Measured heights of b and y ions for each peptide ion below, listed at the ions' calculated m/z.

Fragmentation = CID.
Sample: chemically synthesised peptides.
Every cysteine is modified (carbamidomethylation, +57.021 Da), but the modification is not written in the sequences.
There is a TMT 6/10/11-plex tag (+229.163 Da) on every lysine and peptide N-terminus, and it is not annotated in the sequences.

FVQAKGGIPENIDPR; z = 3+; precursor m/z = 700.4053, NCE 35
272.172[16%] y2;
630.397[4%] b8^2;
678.924[3%] b9^2;
743.368[1%] y6;
914.522[100%] b13^2;
1259.788[1%] b8

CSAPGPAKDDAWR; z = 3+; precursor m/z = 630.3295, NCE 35
361.198[1%] y2;
390.201[5%] b1;
432.235[40%] y3;
477.233[6%] b2;
510.277[2%] y6^2;
547.262[22%] y4;
548.270[19%] b3;
594.322[8%] y8^2;
614.350[4%] b8^2;
645.323[1%] b4;
662.289[3%] y5;
671.863[69%] b9^2;
702.344[5%] b5;
706.878[5%] y11^2;
729.377[100%] b10^2;
750.394[6%] y12^2;
764.895[12%] b11^2;
857.935[10%] b12^2;
1187.637[1%] y8

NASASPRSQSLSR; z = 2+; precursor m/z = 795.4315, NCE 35
262.151[4%] y2;
344.213[23%] b1;
375.235[5%] y3;
415.250[23%] b2;
457.256[4%] b7^2;
462.267[11%] y4;
500.772[2%] b8^2;
502.282[27%] b3;
509.275[5%] y9^2;
544.794[18%] y10^2;
573.319[30%] b4;
588.310[9%] y11^2;
590.326[23%] y5;
623.829[30%] y12^2;
660.351[66%] b5;
664.860[11%] b11^2;
677.358[46%] y6;
708.376[100%] b12^2;
757.404[48%] b6;
913.505[27%] b7;
930.512[23%] y8;
1000.537[29%] b8;
1017.544[9%] y9;
1088.581[4%] y10;
1128.596[11%] b9;
1175.613[7%] y11;
1215.628[2%] b10;
1246.650[7%] y12;
1328.712[7%] b11;
1415.744[41%] b12

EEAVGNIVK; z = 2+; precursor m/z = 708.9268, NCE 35
359.213[27%] b1;
376.276[79%] y1;
475.344[40%] y2;
488.255[53%] b2;
529.824[3%] y8^2;
559.292[72%] b3;
588.428[21%] y3;
658.361[75%] b4;
702.471[13%] y4;
715.382[9%] b5;
759.493[100%] y5;
829.425[32%] b6;
858.561[40%] y6;
929.598[38%] y7;
942.509[40%] b7;
1041.578[51%] b8;
1058.641[29%] y8

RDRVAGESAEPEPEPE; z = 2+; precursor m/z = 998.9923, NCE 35
386.271[3%] b1;
471.209[11%] y4;
501.298[11%] b2;
550.804[1%] b8^2;
586.323[5%] b9^2;
600.251[1%] y5;
650.844[26%] b10^2;
657.399[2%] b3;
697.304[16%] y6;
699.370[4%] b11^2;
756.468[9%] b4;
763.892[72%] b12^2;
806.360[2%] y15^2;
812.418[6%] b13^2;
826.346[2%] y7;
827.505[2%] b5;
876.939[100%] b14^2;
884.526[6%] b6;
897.384[3%] y8;
925.466[7%] b15^2;
1013.569[5%] b7;
1170.480[1%] y11;
1171.638[9%] b9;
1241.517[3%] y12;
1300.681[24%] b10;
1496.686[17%] y14;
1526.776[4%] b12;
1611.713[4%] y15

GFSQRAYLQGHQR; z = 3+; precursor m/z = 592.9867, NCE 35
175.119[8%] y1;
220.622[3%] y3^2;
249.133[5%] y4^2;
287.192[5%] b1;
303.178[12%] y2;
313.162[3%] y5^2;
369.704[3%] y6^2;
403.230[31%] b5^2;
434.260[12%] b2;
438.748[9%] b6^2;
440.236[9%] y3;
451.236[8%] y7^2;
486.754[8%] y8^2;
497.258[22%] y4;
520.280[11%] b7^2;
521.292[17%] b3;
564.805[14%] y9^2;
576.822[31%] b8^2;
625.316[23%] y5;
628.834[11%] y10^2;
640.851[22%] b9^2;
649.351[34%] b4;
669.362[41%] b10^2;
672.350[9%] y11^2;
738.401[100%] y6;
801.921[50%] b12^2;
805.452[3%] b5;
901.464[16%] y7;
972.501[22%] y8;
1039.552[3%] b7;
1152.636[2%] b8;
1337.716[2%] b10

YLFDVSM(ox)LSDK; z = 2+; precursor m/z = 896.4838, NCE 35
376.276[55%] y1;
393.234[18%] b1;
491.303[5%] y2;
506.318[20%] b2;
578.335[17%] y3;
643.829[2%] y9^2;
653.386[18%] b3;
691.419[12%] y4;
700.371[2%] y10^2;
768.413[100%] b4;
838.454[8%] y5;
867.481[42%] b5;
925.486[25%] y6;
954.513[11%] b6;
1024.555[52%] y7;
1101.549[6%] b7;
1139.582[14%] y8;
1214.633[9%] b8;
1286.650[13%] y9;
1301.665[3%] b9;
1399.734[15%] y10;
1416.692[49%] b10

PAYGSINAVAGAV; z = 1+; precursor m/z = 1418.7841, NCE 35
398.260[1%] b2;
561.323[10%] b3;
618.345[7%] b4;
705.377[19%] b5;
818.461[24%] b6;
932.504[41%] b7;
1003.541[76%] b8;
1102.609[100%] b9;
1173.646[58%] b10;
1230.668[34%] b11;
1301.705[59%] b12

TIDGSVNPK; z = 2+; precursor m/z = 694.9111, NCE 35
331.218[12%] b1;
376.276[13%] y1;
444.302[9%] b2;
473.328[69%] y2;
559.329[100%] b3;
587.371[19%] y3;
616.350[9%] b4;
703.382[11%] b5;
773.472[5%] y5;
802.451[14%] b6;
830.493[87%] y6;
916.494[44%] b7;
945.520[17%] y7;
1013.547[1%] b8;
1058.604[10%] y8